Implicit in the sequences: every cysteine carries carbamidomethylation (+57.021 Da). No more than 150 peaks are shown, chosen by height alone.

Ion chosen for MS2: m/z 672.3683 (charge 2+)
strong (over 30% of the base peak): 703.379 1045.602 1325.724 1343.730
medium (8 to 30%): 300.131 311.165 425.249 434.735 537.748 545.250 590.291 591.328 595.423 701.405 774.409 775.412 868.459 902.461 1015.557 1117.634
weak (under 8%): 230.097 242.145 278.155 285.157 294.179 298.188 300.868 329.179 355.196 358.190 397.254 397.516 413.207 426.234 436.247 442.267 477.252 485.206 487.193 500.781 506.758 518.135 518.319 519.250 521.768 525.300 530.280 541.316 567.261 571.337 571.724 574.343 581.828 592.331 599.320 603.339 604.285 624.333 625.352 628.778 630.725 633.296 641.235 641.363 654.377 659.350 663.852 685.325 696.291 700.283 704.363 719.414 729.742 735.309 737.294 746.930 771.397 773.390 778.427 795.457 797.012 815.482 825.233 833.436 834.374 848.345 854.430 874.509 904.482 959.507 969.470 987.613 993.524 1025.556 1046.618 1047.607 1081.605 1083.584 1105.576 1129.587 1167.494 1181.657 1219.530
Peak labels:
y6: 703.379
p: 1343.730
y5: 590.291
y7: 774.409
y7 iso1: 775.412
y8: 902.461
y9: 1015.557
b6-NH3: 624.333
p-NH3 2+: 663.852
b6: 641.363
b4: 442.267
y4: 519.250
b3: 329.179
Peptide call: QSILQALAEQSR
P(correct): 99%
Molecular formula: C56H98N18O20; Error: +1.2 ppm; Intensity explained: 24%; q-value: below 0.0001; Protein's organism: Flavobacterium johnsoniae; Measured neutral mass: 1342.722 Da

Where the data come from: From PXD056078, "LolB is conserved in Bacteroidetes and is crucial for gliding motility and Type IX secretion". The sample analysed here came from Flavobacterium johnsoniae. The proteins were cleaved with trypsin. Instrument of acquisition: timsTOF Pro.